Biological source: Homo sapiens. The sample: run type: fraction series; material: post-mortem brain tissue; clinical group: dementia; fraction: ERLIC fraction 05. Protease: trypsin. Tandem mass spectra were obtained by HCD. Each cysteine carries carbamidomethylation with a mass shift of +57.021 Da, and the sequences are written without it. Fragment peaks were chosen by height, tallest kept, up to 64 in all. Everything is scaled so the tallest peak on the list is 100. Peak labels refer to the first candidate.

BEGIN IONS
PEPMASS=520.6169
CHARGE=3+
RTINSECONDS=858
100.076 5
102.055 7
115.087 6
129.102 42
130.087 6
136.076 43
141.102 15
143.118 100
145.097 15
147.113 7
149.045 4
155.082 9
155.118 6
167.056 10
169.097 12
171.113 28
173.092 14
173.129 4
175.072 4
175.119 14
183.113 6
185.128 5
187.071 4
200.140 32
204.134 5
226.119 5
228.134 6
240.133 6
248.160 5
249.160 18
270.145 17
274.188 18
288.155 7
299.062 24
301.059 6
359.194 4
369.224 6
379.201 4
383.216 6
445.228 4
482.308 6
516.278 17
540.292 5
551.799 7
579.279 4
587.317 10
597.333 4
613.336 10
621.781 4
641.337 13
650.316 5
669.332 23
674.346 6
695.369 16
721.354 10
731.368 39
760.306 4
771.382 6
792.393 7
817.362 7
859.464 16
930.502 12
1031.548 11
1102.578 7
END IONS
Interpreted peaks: E immonium = 102.055 | a2 = 143.118 | b2 = 171.113 | y1 = 175.119 | b3-H2O = 240.133 | SSL-H2O internal = 270.145 | y2 = 274.188 | SSL internal = 288.155 | SSLA internal = 359.194 | y10(2+) = 516.278 | y11(2+) = 551.799 | y5 = 587.317 | y6 = 674.346 | y14(2+) = 695.369 | y7 = 731.368 | y8 = 859.464 | y9 = 930.502 | y10 = 1031.548 | y11 = 1102.578
Peptide: AVSSLATAKGSPSEVR - firm
Elemental formula: C65H114N20O24; Theoretical neutral mass: 1558.8315 Da; Source protein: Serine/threonine-protein kinase DCLK1 (DCLK1, O15075); Position in protein: 162-177; Organism: Homo sapiens